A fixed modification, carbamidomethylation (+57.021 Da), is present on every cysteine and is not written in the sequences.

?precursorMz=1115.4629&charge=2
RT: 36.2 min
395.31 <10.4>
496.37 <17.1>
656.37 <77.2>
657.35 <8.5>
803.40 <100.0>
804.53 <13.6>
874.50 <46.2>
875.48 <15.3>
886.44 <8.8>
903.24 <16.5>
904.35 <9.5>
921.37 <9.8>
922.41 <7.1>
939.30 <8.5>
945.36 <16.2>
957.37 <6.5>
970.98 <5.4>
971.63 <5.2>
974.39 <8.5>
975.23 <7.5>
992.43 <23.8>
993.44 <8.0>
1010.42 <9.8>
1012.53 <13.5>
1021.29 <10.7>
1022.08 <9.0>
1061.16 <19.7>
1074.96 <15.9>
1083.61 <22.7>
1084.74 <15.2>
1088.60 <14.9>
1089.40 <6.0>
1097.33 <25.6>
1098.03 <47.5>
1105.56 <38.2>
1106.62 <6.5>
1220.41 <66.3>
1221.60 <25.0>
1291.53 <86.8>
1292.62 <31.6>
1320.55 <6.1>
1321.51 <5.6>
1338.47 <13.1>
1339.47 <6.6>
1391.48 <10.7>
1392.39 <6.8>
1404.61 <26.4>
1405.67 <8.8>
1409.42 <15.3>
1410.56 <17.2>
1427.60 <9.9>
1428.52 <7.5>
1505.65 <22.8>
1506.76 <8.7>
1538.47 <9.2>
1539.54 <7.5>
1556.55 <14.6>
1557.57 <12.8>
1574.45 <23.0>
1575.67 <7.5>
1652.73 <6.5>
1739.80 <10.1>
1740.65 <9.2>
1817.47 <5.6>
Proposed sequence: STTSNSM(+15.99)TLADCAAFCTGYR 0.99
Modifications: oxidation on M7; Theoretical neutral mass: 2228.9137 Da; Bonds covered: 15 of 19; Order not fixed by the main ion series: S1-T2, S4-N5, G18-R20
Peak labels:
- y3, 395.31
- y4, 496.37
- y5, 656.37
- y5 isotope, 657.35
- y6, 803.40
- y6 isotope, 804.53
- y7, 874.50
- y7 isotope, 875.48
- b9-H2O, 921.37
- b9, 939.30
- y8, 945.36
- y17++, 970.98
- b10-H2O, 992.43
- b10, 1010.42
- y18-H2O++, 1012.53
- y18++, 1021.29
- y9, 1105.56
- y10, 1220.41
- y10 isotope, 1221.60
- y11, 1291.53
- y11 isotope, 1292.62
- b13-H2O, 1338.47
- y12, 1404.61
- y12 isotope, 1405.67
- b14-NH3, 1410.56
- b14, 1427.60
- b14 isotope, 1428.52
- y13, 1505.65
- y13 isotope, 1506.76
- b15-H2O, 1556.55
- b15-H2O isotope, 1557.57
- b15, 1574.45
- y14, 1652.73
- y15, 1739.80
- y15 isotope, 1740.65

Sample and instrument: The specimen is from Verticillium longisporum. Recorded for this sample: strain: Vl43; material: culture supernatant (exoproteome); medium: simulated xylem medium; time: 4 days in test medium after 4 days pre-culture. The digestion used trypsin. These are CID spectra acquired on LTQ Orbitrap Velos. MS2 resolution: low (0.5 m/z tolerance).